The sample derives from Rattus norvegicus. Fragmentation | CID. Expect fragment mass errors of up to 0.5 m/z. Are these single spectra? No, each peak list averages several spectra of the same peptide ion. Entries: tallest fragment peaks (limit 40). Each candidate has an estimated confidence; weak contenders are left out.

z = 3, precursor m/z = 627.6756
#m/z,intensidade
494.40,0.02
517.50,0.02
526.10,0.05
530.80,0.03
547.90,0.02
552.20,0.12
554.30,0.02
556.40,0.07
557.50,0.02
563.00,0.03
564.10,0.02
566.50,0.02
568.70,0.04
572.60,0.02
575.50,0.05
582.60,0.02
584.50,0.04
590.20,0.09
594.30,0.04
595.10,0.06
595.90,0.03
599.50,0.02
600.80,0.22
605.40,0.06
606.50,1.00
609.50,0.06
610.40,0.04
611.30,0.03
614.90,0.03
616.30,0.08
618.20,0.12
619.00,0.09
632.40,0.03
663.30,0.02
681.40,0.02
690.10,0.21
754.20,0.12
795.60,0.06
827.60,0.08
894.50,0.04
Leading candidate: LNM(+15.99)KDNVRPLQPLGNR 99%
Mods: oxidation on M3 | Formula: C79H137N27O24S | Calculated mass: 1880.0050 Da | Matched intensity: 28% | From protein: Carbonic anhydrase 4 (Ca4, P48284) | Residues: 261-276 | Residues whose order the peaks leave open: L1-N2, V7-R8, P9-Q11, P12-R16
Fragment ions:
mz,ion
494.40,b8 2+
552.20,y14 3+
556.40,y5
557.50,y5 isotope
575.50,y10 2+
618.20,b5
632.40,y11 2+
690.10,y12 2+
754.20,y13 2+
827.60,y14 2+
894.50,y8